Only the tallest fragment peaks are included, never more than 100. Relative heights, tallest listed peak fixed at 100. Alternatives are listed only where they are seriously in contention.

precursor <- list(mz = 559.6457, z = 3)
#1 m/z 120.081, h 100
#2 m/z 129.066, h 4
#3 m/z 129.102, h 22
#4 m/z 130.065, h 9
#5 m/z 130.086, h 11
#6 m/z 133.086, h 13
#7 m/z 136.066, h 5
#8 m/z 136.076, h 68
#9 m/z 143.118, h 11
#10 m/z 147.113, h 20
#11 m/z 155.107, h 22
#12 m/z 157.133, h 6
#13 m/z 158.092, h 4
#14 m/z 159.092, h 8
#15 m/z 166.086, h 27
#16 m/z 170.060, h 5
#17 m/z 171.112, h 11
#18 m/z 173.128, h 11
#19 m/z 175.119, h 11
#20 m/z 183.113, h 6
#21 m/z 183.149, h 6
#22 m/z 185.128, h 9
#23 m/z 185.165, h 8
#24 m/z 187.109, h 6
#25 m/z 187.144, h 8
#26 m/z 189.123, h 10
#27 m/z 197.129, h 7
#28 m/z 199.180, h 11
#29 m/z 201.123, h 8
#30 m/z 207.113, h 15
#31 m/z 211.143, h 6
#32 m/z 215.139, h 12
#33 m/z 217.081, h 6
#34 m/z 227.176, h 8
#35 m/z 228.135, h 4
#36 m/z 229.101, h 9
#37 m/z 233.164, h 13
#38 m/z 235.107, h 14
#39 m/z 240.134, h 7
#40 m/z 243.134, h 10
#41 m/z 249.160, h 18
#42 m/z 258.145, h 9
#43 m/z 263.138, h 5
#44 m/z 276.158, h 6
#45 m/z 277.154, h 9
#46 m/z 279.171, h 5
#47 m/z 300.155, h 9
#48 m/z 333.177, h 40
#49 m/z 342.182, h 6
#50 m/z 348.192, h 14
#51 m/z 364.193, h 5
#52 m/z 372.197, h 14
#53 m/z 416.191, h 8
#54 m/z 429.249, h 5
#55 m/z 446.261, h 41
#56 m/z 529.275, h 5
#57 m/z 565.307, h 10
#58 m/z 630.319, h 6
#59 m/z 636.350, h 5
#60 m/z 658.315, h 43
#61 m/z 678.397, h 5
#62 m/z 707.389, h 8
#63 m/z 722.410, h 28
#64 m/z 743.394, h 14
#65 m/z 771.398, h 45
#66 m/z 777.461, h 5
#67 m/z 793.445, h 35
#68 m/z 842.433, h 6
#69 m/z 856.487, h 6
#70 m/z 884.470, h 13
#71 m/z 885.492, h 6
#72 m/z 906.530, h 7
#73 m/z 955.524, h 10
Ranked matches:
  GSDRLELLAYLLGEK (confidence 0.99)
Modified residues: none
Formula: C75H125N19O24
Precursor error: +0.5 ppm
Share of listed intensity explained: 43%
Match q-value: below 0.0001
Source protein: Glutathione S-transferase kappa 1 (Gstk1, Q9DCM2)
Position in protein: 199-213
Organism: Mus musculus
Termini: one end was not made by the enzyme
Order taken from the database: G1-R4, Y10-L11
What each peak is: 129.102 y1-H2O | 130.086 y1-NH3 | 136.076 imm(Y) | 147.113 y1 | 258.145 y2-H2O | 276.158 y2 | 300.155 internal LGE | 333.177 y3 | 348.192 internal LAY | 416.191 b4 | 446.261 y4 | 529.275 b5 | 630.319 a6 | 658.315 b6 | 722.410 y6 | 771.398 b7 | 793.445 y7 | 906.530 y8 | 955.524 b9

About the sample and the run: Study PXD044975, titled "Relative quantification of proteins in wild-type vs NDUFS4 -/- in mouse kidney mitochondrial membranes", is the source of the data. This sample is of Mus musculus origin. The study examines how loss of complex I subunit NDUFS4, in a mouse model of Leigh syndrome, affects complex I structure, assembly and function. This dataset gives label-free relative quantification of proteins in kidney mitochondrial membranes from wild-type and ndufs4 knockout littermates, with repeated injections of one sample per genotype. Sample details: material: kidney mitochondrial membranes; genotype: wild type; health: healthy; time: age 4-5 weeks. The proteins underwent trypsin digestion. Tandem mass spectra were obtained on Q Exactive HF by means of HCD fragmentation.